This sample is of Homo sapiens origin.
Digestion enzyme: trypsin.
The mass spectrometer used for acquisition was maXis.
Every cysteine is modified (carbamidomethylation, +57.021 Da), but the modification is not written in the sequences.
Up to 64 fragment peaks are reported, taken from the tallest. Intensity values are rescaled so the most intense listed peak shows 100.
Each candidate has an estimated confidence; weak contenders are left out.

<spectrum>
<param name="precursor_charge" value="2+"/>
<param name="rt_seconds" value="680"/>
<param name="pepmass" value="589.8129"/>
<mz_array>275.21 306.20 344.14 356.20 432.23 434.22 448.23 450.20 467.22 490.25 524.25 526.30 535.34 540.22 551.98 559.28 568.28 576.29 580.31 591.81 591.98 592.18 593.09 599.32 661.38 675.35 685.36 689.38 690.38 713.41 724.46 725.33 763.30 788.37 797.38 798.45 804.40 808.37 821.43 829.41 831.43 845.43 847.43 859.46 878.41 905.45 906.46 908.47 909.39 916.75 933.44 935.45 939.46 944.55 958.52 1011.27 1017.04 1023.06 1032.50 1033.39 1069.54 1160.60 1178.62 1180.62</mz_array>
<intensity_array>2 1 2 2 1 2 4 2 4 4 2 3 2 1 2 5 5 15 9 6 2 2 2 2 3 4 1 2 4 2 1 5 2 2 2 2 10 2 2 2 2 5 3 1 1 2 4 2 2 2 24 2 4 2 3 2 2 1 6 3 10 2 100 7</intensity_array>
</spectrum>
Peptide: HT(-18.01)LNQIDEVK
Match confidence: good, 90%
Chemical formula: C51H83N15O17
Precursor error: +1.8 ppm
Explained intensity: 56%
Backbone bonds with an ion: 8 of 9
Stretches of unproven order: H1-T2
Ion assignments:
- 448.23: b(4)
- 467.22: b(8)(2+)
- 490.25: y(4)
- 576.29: b(5)
- 661.38: a(6)
- 689.38: b(6)
- 804.40: b(7)
- 845.43: y(7)
- 905.45: a(8)
- 933.44: b(8)
- 958.52: y(8)
- 1032.50: b(9)
- 1178.62: parent